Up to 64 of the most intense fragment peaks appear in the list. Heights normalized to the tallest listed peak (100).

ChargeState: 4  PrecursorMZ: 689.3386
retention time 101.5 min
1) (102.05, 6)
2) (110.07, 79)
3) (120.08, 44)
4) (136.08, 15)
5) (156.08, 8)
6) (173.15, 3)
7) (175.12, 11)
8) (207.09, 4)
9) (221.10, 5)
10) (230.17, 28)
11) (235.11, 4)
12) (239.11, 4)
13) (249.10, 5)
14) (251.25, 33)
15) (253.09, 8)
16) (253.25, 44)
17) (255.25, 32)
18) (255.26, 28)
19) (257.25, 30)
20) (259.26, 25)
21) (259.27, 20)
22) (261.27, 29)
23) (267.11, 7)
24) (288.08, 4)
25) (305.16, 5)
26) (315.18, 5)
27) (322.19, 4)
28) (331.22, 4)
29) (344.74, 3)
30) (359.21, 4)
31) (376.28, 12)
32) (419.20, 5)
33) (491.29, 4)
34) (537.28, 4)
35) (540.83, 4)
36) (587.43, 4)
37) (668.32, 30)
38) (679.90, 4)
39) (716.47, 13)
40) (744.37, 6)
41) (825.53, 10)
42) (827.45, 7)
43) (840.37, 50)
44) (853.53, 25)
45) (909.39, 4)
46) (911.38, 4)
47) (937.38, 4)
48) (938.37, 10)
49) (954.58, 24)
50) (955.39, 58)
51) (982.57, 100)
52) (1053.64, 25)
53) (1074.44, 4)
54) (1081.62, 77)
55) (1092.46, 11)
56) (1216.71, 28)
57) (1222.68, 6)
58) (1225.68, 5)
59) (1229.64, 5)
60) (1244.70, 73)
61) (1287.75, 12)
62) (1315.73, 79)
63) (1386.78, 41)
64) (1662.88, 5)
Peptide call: [TMT6plex]-K[TMT6plex]EHEVYAAFEHN[Deamidated]GDMTNFR
How sure: high
Chemical formula: C116[13C]8H182N30[15N]2O37S
Calculated monoisotopic mass: 2753.3273 Da
Error: -0.7 ppm
Share of listed intensity explained: 58%
Backbone bonds with an ion: 13 of 18
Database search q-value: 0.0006
Measured neutral mass: 2753.325 Da
Residues the ladder does not order: V5-Y6, F9-E10, G13-D14, T16-N17
Peak assignments:
1) (102.05, 6) imm E
2) (110.07, 79) imm H
3) (120.08, 44) imm F
4) (136.08, 15) imm Y
5) (156.08, 8) ?
6) (173.15, 3) ?
7) (175.12, 11) y1
8) (207.09, 4) ?
9) (221.10, 5) ?
10) (230.17, 28) whole tag
11) (235.11, 4) YA internal
12) (239.11, 4) EH-CO internal
13) (249.10, 5) EH-H2O internal
14) (251.25, 33) ?
15) (253.09, 8) HN[Deamidated] internal
16) (253.25, 44) ?
17) (255.25, 32) ?
18) (255.26, 28) ?
19) (257.25, 30) ?
20) (259.26, 25) ?
21) (259.27, 20) ?
22) (261.27, 29) ?
23) (267.11, 7) EH internal
24) (288.08, 4) N[Deamidated]GD internal
25) (305.16, 5) y2-NH3
26) (315.18, 5) ?
27) (322.19, 4) y2
28) (331.22, 4) ?
29) (344.74, 3) ?
30) (359.21, 4) ?
31) (376.28, 12) ?
32) (419.20, 5) y3-NH3
33) (491.29, 4) ?
34) (537.28, 4) y4
35) (540.83, 4) ?
36) (587.43, 4) b1
37) (668.32, 30) y5
38) (679.90, 4) ?
39) (716.47, 13) b2
40) (744.37, 6) ?
41) (825.53, 10) a3
42) (827.45, 7) ?
43) (840.37, 50) y7
44) (853.53, 25) b3
45) (909.39, 4) ?
46) (911.38, 4) ?
47) (937.38, 4) y8-H2O
48) (938.37, 10) y8-NH3
49) (954.58, 24) a4
50) (955.39, 58) y8
51) (982.57, 100) b4
52) (1053.64, 25) ?
53) (1074.44, 4) y9-H2O
54) (1081.62, 77) ?
55) (1092.46, 11) y9
56) (1216.71, 28) a6
57) (1222.68, 6) ?
58) (1225.68, 5) ?
59) (1229.64, 5) ?
60) (1244.70, 73) b6
61) (1287.75, 12) ?
62) (1315.73, 79) ?
63) (1386.78, 41) b8
64) (1662.88, 5) b10

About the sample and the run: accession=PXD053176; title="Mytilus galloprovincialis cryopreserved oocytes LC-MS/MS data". Biological source: Mytilus galloprovincialis. Conditions of this sample: material: oocytes; multiplexed conditions: seawater control, DMSO 1.5 M, ethylene glycol 1.5 M, each cryoprotectant with flash freezing or monitored slow freezing; fraction: 4. Proteins were proteolysed with trypsin. The experiment used LTQ Orbitrap Elite as its mass spectrometer.